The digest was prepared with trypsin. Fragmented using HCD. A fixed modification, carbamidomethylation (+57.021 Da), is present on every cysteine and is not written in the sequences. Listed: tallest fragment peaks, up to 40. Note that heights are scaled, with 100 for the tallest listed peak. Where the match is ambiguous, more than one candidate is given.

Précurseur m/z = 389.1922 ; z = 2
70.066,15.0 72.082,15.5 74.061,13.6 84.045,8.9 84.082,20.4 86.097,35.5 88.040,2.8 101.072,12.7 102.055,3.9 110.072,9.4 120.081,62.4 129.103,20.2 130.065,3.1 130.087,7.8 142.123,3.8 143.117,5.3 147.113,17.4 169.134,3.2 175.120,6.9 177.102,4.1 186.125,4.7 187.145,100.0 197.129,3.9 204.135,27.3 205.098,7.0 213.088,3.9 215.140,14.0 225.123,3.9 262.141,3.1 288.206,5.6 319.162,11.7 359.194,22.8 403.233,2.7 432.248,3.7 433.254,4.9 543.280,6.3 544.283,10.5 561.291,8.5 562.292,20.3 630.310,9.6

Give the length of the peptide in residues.
Its length is 7 residues.

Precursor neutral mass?
Using (m/z − 1.00728) × 2, the mass is 776.370 Da.

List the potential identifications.
FGVDPDK
Conf.: firm

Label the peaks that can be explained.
{"Imm-P": 70.066, "Imm-V": 72.082, "Imm-K-NH3": 84.082, "Imm-D": 88.040, "Imm-F": 120.081, "y1-H2O": 129.103, "y1-NH3": 130.087, "y1": 147.113, "a2": 177.102, "b2": 205.098, "y2": 262.141, "y3": 359.194, "y6": 630.310}

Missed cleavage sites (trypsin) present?
No, none.